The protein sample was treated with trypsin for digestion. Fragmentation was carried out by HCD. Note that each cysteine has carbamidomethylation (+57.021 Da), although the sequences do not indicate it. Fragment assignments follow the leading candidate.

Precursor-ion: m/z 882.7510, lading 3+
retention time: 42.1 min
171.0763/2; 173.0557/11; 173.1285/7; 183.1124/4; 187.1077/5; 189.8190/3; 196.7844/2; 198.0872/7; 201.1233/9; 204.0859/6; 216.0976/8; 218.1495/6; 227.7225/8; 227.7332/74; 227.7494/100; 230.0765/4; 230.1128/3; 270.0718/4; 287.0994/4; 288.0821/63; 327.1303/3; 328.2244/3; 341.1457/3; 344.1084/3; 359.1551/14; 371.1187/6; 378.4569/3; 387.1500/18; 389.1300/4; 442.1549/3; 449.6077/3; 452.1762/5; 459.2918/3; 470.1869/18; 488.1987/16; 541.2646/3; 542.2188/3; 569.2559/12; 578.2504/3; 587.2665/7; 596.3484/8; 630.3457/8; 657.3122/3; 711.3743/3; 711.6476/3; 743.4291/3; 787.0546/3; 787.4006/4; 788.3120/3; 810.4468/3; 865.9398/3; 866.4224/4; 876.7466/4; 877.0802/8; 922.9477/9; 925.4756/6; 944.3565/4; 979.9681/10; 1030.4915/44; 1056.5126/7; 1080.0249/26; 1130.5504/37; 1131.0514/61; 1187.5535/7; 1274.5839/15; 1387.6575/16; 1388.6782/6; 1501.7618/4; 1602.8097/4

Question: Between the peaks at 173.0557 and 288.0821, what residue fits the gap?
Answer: Observed difference: 115.0264. Matching residue: aspartate (D). Residue mass: 115.0269.

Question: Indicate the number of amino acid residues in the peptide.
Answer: 25 residues long.

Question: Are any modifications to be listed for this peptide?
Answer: Negative.

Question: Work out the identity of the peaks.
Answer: 173.0557: b2 | 198.0872: int TN-18 | 201.1233: y2-17 | 216.0976: int TN | 218.1495: y2 | 230.0765: int ND | 230.1128: int GAT | 270.0718: b3-18 | 287.0994: int NDG | 288.0821: b3 | 328.2244: int TIL | 359.1551: a4 | 387.1500: b4 | 459.2918: y4 | 470.1869: b5-18 | 488.1987: b5 | 569.2559: b6-18 | 587.2665: b6 | 596.3484: y5 | 711.3743: y6 | 787.0546: y22^3 | 810.4468: y7 | 876.7466: parent-18^3 | 877.0802: parent-17^3 | 922.9477: y17^2 | 925.4756: y8 | 979.9681: y18^2 | 1030.4915: y19^2 | 1056.5126: y9 | 1080.0249: y20^2 | 1130.5504: y21^2 | 1131.0514: y21^2 13C | 1187.5535: y10 | 1274.5839: y11 | 1387.6575: y12

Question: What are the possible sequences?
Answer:
  DGDVTVTNDGATILSMMDVDHQIAK | 99%